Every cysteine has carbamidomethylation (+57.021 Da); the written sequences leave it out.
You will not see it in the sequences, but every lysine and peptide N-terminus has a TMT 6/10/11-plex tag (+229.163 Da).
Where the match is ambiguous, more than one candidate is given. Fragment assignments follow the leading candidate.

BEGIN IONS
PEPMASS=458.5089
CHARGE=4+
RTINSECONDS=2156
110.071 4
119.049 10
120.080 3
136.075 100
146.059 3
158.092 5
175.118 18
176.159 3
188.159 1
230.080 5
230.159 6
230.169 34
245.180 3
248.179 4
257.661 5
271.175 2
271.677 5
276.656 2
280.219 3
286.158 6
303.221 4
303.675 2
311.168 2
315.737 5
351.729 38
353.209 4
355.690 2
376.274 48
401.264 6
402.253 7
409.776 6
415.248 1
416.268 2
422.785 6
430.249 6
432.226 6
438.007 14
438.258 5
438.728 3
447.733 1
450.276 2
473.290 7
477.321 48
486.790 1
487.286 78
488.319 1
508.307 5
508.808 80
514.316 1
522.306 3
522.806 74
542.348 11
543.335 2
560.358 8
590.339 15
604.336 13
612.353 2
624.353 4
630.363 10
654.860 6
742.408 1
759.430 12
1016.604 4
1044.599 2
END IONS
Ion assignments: immonium Y = 136.075, y2-H2O^2+ = 230.159, cleaved tag = 230.169, y3-H2O^2+ = 303.675, b2^2+ = 351.729, y1 = 376.274, b3^2+ = 401.264, y2 = 477.321, b5^2+ = 487.286, b6^2+ = 522.806, y3-CH4SO = 560.358, b7^2+ = 604.336, y3 = 624.353, a6 = 1016.604, b6 = 1044.599
Assignment: KDVDGAYM(ox)TK (prob. 0.99)
Modifications: oxidation on M8
Monoisotopic mass: 1830.0166 Da
Mass error: -5.5 ppm
Explained intensity: 59%
Bond coverage: 7 of 9
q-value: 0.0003
Protein: Keratin, type II cytoskeletal 1 (KRT1, P04264)
Precursor neutral mass: 1830.006 Da

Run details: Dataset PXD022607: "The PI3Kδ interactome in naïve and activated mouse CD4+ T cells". Organism: Mus musculus. Sample conditions: material: CD4+ T cell blasts; extract: streptavidin affinity purification; mixed: p110δ-AviTag vs control pull-down, unstimulated vs TCR-stimulated. Enzyme used for proteolysis: trypsin. Instrument: Q Exactive Plus; fragmentation: HCD.